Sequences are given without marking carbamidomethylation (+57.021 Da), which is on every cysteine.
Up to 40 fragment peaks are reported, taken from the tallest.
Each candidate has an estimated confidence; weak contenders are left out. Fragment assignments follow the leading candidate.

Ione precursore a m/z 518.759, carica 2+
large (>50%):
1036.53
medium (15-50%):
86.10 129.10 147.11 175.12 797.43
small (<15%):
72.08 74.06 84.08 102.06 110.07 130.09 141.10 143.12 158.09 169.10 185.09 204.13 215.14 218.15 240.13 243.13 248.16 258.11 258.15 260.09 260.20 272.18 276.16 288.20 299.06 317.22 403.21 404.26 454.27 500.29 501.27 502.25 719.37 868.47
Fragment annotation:
ion	m/z
y1	175.12
y7	719.37
y1-NH3	158.09
a2	143.12
imm V	72.08
imm L/I	86.10
imm E	102.06
What it could be:
1) VAM[Oxidation]GSLESAR, probability 60%
Neutral mass: 1035.503 Da

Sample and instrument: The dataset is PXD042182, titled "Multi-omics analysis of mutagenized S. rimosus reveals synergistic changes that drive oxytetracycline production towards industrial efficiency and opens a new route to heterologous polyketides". Derived from Streptomyces rimosus subsp. rimosus. Conditions of this sample: material: cells. The digesting enzyme was trypsin. For these measurements the instrument was Q Exactive HF. The peak lists were processed by MaxQuant, which moves fragments of known charge to their 1+ m/z.